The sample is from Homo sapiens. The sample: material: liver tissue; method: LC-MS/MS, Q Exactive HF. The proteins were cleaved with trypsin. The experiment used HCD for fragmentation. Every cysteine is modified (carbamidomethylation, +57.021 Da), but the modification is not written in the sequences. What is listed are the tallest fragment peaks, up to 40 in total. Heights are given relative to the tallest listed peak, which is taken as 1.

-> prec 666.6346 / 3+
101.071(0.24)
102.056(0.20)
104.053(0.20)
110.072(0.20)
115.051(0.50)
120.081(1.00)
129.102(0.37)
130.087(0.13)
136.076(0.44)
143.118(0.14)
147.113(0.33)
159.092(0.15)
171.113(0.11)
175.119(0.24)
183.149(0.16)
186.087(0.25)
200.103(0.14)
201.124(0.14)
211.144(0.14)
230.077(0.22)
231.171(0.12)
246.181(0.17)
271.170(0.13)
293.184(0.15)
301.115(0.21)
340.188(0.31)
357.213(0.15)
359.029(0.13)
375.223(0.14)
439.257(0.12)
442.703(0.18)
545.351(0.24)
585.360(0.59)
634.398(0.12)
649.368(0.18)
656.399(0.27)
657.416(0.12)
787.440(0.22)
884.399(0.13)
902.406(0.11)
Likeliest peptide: [Carbamyl]-AANDAGYFNDEMAPIEVK
Match confidence: 90%
Mods: carbamylation on the N-terminus
Chemical formula: C86H128N22O31S
Calculated mass: 1996.8837 Da
From protein: 3-ketoacyl-CoA thiolase, mitochondrial (ACAA2, P42765)
Protein's organism: Homo sapiens
Observed mass: 1996.882 Da
Residues the ladder does not order: N3-E11, P14-I15
Ion assignments:
mz,ion
102.056,Imm-E
104.053,Imm-M
115.051,b1
120.081,Imm-F
129.102,y1-H2O
130.087,y1-NH3
136.076,Imm-Y
147.113,y1
183.149,int(PI-CO)
186.087,b2
211.144,int(PI)
230.077,int(ND)
246.181,y2
293.184,y5++
301.115,int(AND)
340.188,int(PIE)
357.213,y3-H2O
375.223,y3
439.257,int(PIEV)
585.360,y5
656.399,y6
787.440,y7